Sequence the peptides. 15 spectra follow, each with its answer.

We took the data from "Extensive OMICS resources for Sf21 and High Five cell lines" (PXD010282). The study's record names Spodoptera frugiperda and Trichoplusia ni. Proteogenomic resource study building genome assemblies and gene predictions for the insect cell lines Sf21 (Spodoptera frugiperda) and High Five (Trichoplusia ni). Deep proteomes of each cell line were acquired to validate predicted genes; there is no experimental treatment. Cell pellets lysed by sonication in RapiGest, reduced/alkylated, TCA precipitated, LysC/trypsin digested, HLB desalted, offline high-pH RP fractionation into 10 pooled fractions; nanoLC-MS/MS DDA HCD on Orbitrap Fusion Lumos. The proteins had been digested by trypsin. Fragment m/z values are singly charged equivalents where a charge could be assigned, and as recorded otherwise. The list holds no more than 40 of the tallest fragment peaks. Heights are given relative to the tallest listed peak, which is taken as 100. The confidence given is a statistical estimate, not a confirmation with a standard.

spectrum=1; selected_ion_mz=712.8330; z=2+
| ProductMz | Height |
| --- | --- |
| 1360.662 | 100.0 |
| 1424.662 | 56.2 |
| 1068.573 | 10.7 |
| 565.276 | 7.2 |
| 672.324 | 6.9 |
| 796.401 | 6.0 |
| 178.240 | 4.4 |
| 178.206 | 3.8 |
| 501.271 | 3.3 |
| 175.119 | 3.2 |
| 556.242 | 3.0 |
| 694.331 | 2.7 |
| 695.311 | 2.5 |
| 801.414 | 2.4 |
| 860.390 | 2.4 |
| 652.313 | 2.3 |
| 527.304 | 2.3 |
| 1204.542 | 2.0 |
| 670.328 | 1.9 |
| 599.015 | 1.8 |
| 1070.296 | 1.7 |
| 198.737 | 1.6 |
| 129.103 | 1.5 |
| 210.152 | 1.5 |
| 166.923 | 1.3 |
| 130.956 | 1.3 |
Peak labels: 175.12 = y(1); 565.28 = y(4); 527.30 = b(4); 860.39 = b(7); 1424.66 = prec
Possible sequences:
  RLQEAM(ox)DFNER - 90%
Modified residues: oxidation on M6
Formula: C58H93N19O21S
Calculated mass: 1423.6514 Da
Mass error: +0.0 ppm
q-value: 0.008

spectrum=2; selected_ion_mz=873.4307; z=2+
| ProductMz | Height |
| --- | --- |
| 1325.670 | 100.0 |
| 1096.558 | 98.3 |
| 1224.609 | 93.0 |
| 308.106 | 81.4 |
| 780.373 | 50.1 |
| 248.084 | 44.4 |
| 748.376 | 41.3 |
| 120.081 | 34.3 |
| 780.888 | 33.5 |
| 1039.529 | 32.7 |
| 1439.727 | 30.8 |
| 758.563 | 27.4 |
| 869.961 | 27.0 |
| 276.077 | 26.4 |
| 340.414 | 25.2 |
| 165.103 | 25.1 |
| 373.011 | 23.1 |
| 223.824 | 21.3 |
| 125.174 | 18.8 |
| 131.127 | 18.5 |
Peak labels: 1039.53 = y(9); 1096.56 = y(10); 1224.61 = y(11); 1325.67 = y(12); 308.11 = b(2); 120.08 = imm(F)
Possible sequences:
  FC(cam)LTQGGTLTSLYER - 90%
Modified residues: carbamidomethylation on C2
Formula: C76H120N20O25S
Calculated mass: 1744.8454 Da
Mass error: +0.8 ppm
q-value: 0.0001

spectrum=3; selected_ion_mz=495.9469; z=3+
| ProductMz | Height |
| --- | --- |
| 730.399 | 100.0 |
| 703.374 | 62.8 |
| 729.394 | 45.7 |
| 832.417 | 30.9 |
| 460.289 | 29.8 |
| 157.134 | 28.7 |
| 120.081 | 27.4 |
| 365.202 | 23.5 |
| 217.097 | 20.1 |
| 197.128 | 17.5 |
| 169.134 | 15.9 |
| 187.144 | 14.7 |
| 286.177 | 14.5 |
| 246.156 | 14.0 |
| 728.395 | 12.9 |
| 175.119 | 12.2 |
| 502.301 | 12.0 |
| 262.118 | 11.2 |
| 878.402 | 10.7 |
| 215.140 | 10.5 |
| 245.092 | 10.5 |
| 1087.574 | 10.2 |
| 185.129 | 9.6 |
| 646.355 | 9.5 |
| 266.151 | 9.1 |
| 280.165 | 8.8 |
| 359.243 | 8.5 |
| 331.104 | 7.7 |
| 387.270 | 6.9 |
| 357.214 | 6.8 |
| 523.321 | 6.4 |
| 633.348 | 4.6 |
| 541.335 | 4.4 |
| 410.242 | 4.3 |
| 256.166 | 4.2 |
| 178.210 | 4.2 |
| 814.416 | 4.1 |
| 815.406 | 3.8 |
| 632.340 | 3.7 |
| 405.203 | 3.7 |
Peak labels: 175.12 = y(1); 246.16 = y(2); 359.24 = y(3); 460.29 = y(4); 646.36 = y(6); 703.37 = y(7); 832.42 = y(8); 1087.57 = y(11); 185.13 = b(2); 286.18 = b(3); 541.34 = b(6); 523.32 = b(6)-18; 157.13 = a(2); 256.17 = int(LAA); 357.21 = int(TLAA)
Possible sequences:
  AITLAALEGGETIAR - 99%
Modified residues: none
Formula: C64H112N18O22
Calculated mass: 1484.8199 Da
Mass error: -0.7 ppm
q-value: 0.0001

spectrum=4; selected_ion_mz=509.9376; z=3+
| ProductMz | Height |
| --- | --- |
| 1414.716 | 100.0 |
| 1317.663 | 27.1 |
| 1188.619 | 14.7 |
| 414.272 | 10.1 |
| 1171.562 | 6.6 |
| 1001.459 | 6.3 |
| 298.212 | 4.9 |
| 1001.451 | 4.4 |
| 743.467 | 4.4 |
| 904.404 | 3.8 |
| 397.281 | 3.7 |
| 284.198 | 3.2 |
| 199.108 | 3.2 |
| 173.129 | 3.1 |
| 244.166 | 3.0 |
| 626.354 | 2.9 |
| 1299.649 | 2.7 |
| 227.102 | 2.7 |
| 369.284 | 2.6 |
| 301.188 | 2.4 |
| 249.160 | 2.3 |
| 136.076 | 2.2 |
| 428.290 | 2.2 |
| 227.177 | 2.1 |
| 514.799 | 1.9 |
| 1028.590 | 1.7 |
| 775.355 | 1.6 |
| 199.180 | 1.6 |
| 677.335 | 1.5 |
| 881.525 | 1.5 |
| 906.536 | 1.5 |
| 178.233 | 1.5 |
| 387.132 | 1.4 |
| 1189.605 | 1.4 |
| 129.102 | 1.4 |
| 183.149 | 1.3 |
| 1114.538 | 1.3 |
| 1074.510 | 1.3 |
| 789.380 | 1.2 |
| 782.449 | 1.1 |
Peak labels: 244.17 = y(2); 301.19 = y(3); 414.27 = y(4); 626.35 = y(6); 782.45 = y(7); 881.53 = y(8); 1028.59 = y(9); 514.80 = y(9)(2+); 1188.62 = y(10); 1317.66 = y(11); 1414.72 = y(12); 1114.54 = b(9); 129.10 = y(1)-18; 1299.65 = y(11)-18; 183.15 = a(2); 199.11 = int(PE-28); 227.10 = int(PE); 387.13 = int(PEC(cam))
Possible sequences:
  LPEC(cam)FVRPDLGPK - 99%
Modified residues: carbamidomethylation on C4
Formula: C69H110N18O19S
Calculated mass: 1526.7915 Da
Mass error: -0.4 ppm
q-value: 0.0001

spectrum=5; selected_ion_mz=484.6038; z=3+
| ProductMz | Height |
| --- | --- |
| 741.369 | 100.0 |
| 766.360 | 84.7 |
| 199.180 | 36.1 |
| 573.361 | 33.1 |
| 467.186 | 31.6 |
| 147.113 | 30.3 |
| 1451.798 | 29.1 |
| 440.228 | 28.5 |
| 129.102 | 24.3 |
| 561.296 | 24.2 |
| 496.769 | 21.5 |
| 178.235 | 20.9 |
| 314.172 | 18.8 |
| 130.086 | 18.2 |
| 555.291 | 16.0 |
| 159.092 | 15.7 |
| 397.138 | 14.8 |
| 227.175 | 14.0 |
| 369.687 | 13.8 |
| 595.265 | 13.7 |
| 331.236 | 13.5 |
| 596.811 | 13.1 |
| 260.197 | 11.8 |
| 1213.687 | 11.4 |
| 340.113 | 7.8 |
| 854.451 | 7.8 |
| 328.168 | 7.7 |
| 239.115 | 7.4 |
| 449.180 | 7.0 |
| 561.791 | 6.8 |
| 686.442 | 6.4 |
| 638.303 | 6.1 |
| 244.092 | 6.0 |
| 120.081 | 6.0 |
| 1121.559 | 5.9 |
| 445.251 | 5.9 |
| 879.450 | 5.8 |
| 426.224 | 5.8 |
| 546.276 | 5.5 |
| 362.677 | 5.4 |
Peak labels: 147.11 = y(1); 260.20 = y(2); 331.24 = y(3); 573.36 = y(5); 686.44 = y(6); 1213.69 = y(10); 239.12 = b(2); 638.30 = b(5); 766.36 = b(6); 879.45 = b(7); 440.23 = b(7)(2+); 496.77 = b(8)(2+); 1121.56 = b(9); 561.30 = b(9)(2+); 596.81 = b(10)(2+); 129.10 = y(1)-18; 130.09 = y(1)-17; 1451.80 = prec; 199.18 = int(IL-28); 227.18 = int(IL); 244.09 = int(EN); 314.17 = int(LEA)
Possible sequences:
  THRENQILEALK - 99%
Modified residues: none
Formula: C62H106N20O20
Calculated mass: 1450.7892 Da
Mass error: +0.2 ppm
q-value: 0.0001

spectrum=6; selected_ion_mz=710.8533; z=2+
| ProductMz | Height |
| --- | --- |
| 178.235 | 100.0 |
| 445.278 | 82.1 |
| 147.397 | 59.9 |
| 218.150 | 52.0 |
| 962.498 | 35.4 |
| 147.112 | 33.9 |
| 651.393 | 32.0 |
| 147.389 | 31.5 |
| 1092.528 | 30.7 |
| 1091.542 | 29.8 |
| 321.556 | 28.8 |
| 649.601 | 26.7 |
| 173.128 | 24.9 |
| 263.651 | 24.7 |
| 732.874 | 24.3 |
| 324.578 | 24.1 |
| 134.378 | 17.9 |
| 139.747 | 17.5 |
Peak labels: 147.11 = y(1); 218.15 = y(2); 445.28 = y(4); 962.50 = y(8); 1091.54 = y(9); 173.13 = a(2)
Possible sequences:
  LSEEEM(ox)QLNIAK - 90%
Modified residues: oxidation on M6
Formula: C59H101N15O23S
Calculated mass: 1419.6915 Da
Mass error: +0.4 ppm
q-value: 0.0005

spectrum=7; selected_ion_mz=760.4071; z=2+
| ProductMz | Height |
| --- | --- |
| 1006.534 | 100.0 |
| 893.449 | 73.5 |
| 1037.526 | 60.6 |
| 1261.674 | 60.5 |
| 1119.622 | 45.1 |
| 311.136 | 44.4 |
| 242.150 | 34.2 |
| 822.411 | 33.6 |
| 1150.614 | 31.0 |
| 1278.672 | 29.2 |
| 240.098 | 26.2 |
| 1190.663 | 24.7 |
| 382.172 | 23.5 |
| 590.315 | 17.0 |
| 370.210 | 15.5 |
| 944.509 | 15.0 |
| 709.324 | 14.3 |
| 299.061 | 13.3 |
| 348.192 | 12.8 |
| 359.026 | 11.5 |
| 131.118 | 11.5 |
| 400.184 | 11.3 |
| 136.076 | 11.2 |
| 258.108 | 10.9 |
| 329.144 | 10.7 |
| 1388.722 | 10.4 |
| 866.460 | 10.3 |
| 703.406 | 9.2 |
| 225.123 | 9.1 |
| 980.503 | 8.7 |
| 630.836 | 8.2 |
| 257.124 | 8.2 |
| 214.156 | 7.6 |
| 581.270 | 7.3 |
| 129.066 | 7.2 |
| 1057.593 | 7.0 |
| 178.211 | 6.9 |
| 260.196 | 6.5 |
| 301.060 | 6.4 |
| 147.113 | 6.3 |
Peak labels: 147.11 = y(1); 260.20 = y(2); 590.32 = y(5); 703.41 = y(6); 866.46 = y(7); 980.50 = y(8); 1037.53 = y(9); 1150.61 = y(10); 1278.67 = y(11); 242.15 = b(2); 370.21 = b(3); 630.84 = y(11)-18(2+); 1388.72 = y(12)-18; 225.12 = b(2)-17; 214.16 = a(2); 136.08 = imm(Y)
Possible sequences:
  IQQLGNYINESIK - 99%
Modified residues: none
Formula: C67H110N18O22
Calculated mass: 1518.8042 Da
Mass error: -3.0 ppm
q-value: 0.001

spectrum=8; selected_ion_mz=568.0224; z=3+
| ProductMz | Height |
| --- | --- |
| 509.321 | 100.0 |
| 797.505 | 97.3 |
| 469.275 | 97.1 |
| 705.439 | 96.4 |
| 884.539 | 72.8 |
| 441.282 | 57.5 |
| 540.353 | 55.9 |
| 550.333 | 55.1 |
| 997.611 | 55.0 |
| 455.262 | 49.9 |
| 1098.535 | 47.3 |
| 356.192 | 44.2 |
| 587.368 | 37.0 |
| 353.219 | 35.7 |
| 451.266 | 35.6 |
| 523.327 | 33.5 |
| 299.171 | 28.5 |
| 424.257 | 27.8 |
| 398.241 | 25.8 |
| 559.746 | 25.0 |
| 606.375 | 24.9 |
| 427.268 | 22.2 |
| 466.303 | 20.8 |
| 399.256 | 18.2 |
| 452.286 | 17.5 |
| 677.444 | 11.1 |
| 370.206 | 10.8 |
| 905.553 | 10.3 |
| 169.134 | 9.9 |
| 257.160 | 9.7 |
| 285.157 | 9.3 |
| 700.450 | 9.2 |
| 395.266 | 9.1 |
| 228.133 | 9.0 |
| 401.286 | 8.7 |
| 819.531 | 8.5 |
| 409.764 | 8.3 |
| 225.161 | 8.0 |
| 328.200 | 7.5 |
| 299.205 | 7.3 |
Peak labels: 401.29 = y(3); 587.37 = y(4); 700.45 = y(5); 797.51 = y(6); 399.26 = y(6)(2+); 884.54 = y(7); 997.61 = y(8); 509.32 = b(5); 606.38 = b(6); 705.44 = b(7); 353.22 = b(7)(2+); 409.76 = b(8)(2+); 905.55 = b(9); 677.44 = a(7)
Possible sequences:
  RLPAAPVLSPLWLLR - 99%
Modified residues: none
Formula: C82H136N22O17
Calculated mass: 1701.0454 Da
Mass error: -0.0 ppm
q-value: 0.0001

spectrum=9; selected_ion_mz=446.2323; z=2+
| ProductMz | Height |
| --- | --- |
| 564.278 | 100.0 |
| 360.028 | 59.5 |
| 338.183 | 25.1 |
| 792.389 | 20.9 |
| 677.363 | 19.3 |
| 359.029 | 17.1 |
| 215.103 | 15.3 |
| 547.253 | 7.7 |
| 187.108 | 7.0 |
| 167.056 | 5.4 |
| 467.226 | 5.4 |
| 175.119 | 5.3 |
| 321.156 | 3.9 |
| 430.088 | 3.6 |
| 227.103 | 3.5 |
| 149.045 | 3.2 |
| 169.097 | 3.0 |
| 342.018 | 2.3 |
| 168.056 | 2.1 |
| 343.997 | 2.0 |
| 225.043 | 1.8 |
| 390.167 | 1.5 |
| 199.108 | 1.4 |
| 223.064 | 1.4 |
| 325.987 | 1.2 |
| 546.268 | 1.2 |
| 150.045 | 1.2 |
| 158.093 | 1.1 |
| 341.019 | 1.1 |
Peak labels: 175.12 = y(1); 338.18 = y(2); 467.23 = y(3); 564.28 = y(4); 677.36 = y(5); 792.39 = y(6); 215.10 = b(2); 158.09 = y(1)-17; 321.16 = y(2)-17; 546.27 = y(4)-18; 547.25 = y(4)-17; 187.11 = a(2); 199.11 = int(PE-28); 227.10 = int(PE); 390.17 = int(PEY)
Possible sequences:
  VDIPEYR - 99%
Modified residues: none
Formula: C40H62N10O13
Calculated mass: 890.4498 Da
Mass error: +0.3 ppm
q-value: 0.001

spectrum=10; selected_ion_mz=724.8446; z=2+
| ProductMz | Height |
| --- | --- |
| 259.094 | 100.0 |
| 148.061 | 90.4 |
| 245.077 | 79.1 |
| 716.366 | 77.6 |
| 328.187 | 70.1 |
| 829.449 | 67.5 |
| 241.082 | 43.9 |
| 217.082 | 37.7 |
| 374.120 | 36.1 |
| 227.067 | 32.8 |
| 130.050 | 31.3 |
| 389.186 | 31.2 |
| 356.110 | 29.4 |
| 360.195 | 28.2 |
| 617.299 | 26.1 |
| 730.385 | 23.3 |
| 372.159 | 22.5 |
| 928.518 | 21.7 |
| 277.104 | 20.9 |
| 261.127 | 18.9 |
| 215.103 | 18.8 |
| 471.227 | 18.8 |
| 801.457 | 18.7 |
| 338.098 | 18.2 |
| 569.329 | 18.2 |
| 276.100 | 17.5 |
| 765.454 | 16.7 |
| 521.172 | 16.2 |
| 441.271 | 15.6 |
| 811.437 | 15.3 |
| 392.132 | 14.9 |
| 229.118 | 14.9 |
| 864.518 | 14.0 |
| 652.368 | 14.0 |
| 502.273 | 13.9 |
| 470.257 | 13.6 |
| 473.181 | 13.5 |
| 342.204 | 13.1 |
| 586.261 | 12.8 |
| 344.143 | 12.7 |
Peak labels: 148.06 = y(1); 277.10 = y(2); 392.13 = y(3); 521.17 = y(4); 215.10 = b(2); 328.19 = b(3); 441.27 = b(4); 569.33 = b(5); 716.37 = b(6); 829.45 = b(7); 928.52 = b(8); 130.05 = y(1)-18; 259.09 = y(2)-18; 374.12 = y(3)-18; 652.37 = b(6)-64; 765.45 = b(7)-64; 811.44 = b(7)-18; 864.52 = b(8)-64; 801.46 = a(7); 217.08 = int(ED-28); 227.07 = int(ED-18); 229.12 = int(DL); 245.08 = int(ED); 261.13 = int(M(ox)L); 276.10 = int(QM(ox)); 342.20 = int(DLL); 344.14 = int(VED); 360.20 = int(M(ox)LV); 389.19 = int(LQM(ox)); 502.27 = int(LLQM(ox))
Possible sequences:
  VDLLQM(ox)LVEDEE - 99%
Modified residues: oxidation on M6
Formula: C61H101N13O25S
Calculated mass: 1447.6752 Da
Mass error: -0.4 ppm
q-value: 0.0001

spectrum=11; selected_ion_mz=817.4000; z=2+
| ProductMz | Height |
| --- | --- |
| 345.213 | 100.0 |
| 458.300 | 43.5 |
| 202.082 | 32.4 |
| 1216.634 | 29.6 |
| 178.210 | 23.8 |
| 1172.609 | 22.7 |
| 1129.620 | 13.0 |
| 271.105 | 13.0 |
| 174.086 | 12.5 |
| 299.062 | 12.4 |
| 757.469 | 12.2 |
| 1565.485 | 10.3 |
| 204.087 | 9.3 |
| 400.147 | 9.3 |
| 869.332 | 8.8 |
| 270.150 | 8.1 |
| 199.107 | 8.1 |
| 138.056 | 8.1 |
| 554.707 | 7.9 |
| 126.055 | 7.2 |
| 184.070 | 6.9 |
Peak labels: 345.21 = y(3); 458.30 = y(4); 757.47 = y(7); 1129.62 = y(10); 1216.63 = y(11); 202.08 = b(2); 184.07 = b(2)-18; 271.11 = b(3)-18; 400.15 = b(4)-18; 174.09 = a(2); 199.11 = int(PT)
Possible sequences:
  NSSESDEQTVVLPTK - 90%
Modified residues: none
Formula: C67H112N18O29
Calculated mass: 1632.7843 Da
Mass error: +0.7 ppm
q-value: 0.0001

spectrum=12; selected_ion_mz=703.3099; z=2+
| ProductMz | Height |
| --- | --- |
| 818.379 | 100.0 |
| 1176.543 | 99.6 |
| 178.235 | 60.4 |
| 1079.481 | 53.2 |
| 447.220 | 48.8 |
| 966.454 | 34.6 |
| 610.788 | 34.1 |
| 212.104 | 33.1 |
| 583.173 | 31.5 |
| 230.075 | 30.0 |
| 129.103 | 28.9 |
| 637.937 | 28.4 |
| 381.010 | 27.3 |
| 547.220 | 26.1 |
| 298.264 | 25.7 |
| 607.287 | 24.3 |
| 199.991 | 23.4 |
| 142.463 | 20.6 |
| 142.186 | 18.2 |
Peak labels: 447.22 = y(4); 818.38 = y(7); 1079.48 = y(9); 1176.54 = y(10); 230.08 = b(2); 129.10 = y(1)-18; 212.10 = int(NP)
Possible sequences:
  DNPNFSFHGNEK - 90%
Modified residues: none
Formula: C61H84N18O21
Calculated mass: 1404.6058 Da
Mass error: -0.4 ppm
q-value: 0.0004

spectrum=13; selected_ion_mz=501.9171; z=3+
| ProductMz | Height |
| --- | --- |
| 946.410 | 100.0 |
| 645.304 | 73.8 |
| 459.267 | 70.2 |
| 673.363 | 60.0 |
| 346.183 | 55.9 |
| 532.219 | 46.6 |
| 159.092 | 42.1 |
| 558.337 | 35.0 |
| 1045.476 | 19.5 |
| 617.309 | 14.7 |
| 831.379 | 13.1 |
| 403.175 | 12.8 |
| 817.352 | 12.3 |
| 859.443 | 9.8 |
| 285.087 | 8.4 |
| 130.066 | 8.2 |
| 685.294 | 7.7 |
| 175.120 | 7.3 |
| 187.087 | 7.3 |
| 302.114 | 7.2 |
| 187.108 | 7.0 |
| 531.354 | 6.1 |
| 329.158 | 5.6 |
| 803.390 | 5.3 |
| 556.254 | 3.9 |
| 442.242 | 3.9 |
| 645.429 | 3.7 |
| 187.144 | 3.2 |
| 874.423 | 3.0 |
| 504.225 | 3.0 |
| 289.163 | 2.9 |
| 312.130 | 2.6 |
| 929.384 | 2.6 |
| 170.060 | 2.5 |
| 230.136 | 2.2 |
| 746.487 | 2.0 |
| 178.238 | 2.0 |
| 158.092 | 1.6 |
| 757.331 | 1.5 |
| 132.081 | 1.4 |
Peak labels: 175.12 = y(1); 289.16 = y(2); 346.18 = y(3); 459.27 = y(4); 230.14 = y(4)(2+); 558.34 = y(5); 673.36 = y(6); 859.44 = y(7); 403.18 = b(3); 532.22 = b(4); 645.30 = b(5); 831.38 = b(6); 946.41 = b(7); 1045.48 = b(8); 158.09 = y(1)-17; 329.16 = y(3)-17; 442.24 = y(4)-17; 929.38 = b(7)-17; 504.23 = a(4); 617.31 = a(5); 803.39 = a(6); 302.11 = int(WD); 159.09 = imm(W)
Possible sequences:
  RMDELWDVIGNR - 99%
Modified residues: none
Formula: C64H102N20O20S
Calculated mass: 1502.7300 Da
Mass error: -0.3 ppm
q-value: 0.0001

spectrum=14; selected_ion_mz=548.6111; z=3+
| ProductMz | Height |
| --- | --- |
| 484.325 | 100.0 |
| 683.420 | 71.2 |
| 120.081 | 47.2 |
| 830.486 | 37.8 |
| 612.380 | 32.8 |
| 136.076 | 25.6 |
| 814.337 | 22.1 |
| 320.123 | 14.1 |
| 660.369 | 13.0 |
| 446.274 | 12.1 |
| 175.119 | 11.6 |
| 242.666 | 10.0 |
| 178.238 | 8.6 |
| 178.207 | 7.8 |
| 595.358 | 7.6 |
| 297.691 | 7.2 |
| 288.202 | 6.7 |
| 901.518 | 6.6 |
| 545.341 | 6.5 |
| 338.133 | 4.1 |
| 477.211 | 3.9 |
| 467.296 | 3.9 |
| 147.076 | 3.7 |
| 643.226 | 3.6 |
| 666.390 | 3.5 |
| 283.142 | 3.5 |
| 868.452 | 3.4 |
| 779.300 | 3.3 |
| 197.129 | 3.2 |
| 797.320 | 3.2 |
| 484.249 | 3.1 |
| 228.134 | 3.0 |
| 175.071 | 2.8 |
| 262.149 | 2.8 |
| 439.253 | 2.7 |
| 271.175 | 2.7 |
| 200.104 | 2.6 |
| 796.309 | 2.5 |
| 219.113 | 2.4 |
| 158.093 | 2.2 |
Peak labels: 175.12 = y(1); 288.20 = y(2); 484.33 = y(4); 242.67 = y(4)(2+); 612.38 = y(5); 683.42 = y(6); 830.49 = y(7); 901.52 = y(8); 175.07 = b(2); 338.13 = b(3); 814.34 = b(8); 158.09 = y(1)-17; 271.18 = y(2)-17; 467.30 = y(4)-17; 595.36 = y(5)-17; 666.39 = y(6)-17; 320.12 = b(3)-18; 797.32 = b(8)-17; 147.08 = a(2); 197.13 = int(PV); 200.10 = int(AQ); 219.11 = int(AF); 120.08 = imm(F); 136.08 = imm(Y)
Possible sequences:
  SSYFGSNAFAQPVLR - 99%
Modified residues: none
Formula: C75H110N20O22
Calculated mass: 1642.8104 Da
Mass error: +0.7 ppm
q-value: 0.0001

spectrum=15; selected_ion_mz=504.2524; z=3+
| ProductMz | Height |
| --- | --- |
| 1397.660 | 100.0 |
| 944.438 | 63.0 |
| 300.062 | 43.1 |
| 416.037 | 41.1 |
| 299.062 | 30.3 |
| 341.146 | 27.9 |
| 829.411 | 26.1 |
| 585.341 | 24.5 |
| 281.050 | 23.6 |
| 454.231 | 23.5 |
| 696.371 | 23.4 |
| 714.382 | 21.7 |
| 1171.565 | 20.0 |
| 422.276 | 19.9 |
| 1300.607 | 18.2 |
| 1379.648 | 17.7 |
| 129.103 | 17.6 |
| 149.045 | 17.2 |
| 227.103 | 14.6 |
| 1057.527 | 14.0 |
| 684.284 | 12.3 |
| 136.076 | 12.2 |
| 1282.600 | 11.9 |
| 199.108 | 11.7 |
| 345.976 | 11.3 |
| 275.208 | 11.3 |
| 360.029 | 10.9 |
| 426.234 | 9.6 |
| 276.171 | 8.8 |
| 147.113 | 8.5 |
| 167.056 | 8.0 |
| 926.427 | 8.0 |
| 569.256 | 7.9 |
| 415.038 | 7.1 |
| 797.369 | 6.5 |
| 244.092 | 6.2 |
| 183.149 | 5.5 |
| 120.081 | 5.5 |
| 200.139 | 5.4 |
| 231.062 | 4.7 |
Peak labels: 147.11 = y(1); 944.44 = y(8); 1057.53 = y(9); 1300.61 = y(11); 1397.66 = y(12); 454.23 = b(4); 129.10 = y(1)-18; 276.17 = y(2)-18; 926.43 = y(8)-18; 1282.60 = y(11)-18; 1379.65 = y(12)-18; 183.15 = a(2); 426.23 = a(4); 341.15 = int(PNE); 120.08 = imm(F)
Possible sequences:
  LPNEISTM(ox)VDTFK - 90%
Modified residues: oxidation on M8
Formula: C66H107N15O23S
Calculated mass: 1509.7385 Da
Mass error: -2.1 ppm
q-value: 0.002